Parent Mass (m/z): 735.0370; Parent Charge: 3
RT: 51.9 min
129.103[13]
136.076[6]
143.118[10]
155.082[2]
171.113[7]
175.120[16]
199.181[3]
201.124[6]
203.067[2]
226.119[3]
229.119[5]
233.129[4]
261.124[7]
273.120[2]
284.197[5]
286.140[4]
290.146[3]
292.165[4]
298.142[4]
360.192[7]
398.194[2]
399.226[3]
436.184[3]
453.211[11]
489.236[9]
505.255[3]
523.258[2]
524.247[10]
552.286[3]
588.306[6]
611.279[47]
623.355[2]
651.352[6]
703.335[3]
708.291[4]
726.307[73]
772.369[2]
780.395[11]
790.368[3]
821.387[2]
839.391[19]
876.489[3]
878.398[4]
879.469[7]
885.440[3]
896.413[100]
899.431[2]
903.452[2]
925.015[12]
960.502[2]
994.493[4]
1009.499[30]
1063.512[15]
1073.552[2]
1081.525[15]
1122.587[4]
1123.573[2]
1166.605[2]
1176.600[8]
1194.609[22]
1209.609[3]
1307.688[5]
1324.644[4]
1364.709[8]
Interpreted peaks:
896.413 → y8
726.307 → y6
611.279 → y5
1009.499 → y9
1194.609 → b10
839.391 → y7
175.120 → y1
1063.512 → b9-18
1081.525 → b9
453.211 → y3
780.395 → b6
143.118 → internal-LG-28
524.247 → y4
489.236 → b8-17(2+)
1364.709 → b12
1176.600 → b10-18
360.192 → internal-PYV
261.124 → internal-YP
171.113 → internal-LG
879.469 → b7
651.352 → b5
136.076 → imm(Y)
201.124 → internal-SI
588.306 → internal-PYVEV
229.119 → internal-VE
284.197 → internal-ILG
1307.688 → b11
1122.587 → y10
286.140 → internal-GID
1324.644 → y12
708.291 → y6-18
233.129 → internal-YP-28
292.165 → b2
878.398 → y8-18
994.493 → b8
399.226 → internal-LGID
1209.609 → y11
290.146 → y2
552.286 → b4
703.335 → internal-PYVEVN(+0.98)
505.255 → y9(2+)
436.184 → y3-17
821.387 → y7-18
899.431 → y16-17(2+)
1166.605 → a10
623.355 → a5
203.067 → internal-N(+0.98)S
273.120 → y2-17
523.258 → internal-YPYV
Peptide candidates:
#1 KYPYVEVN(+0.98)SILGIDSAYDR | 99%
Modifications: deamidation on N8
Elemental formula: C100H151N23O33
Precursor neutral mass: 2202.089 Da
Residues the ladder does not order: K1-Y2, P3-Y4

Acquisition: The biological source of the sample is Homo sapiens. The proteins were cleaved with trypsin. Fragment ions were generated by HCD.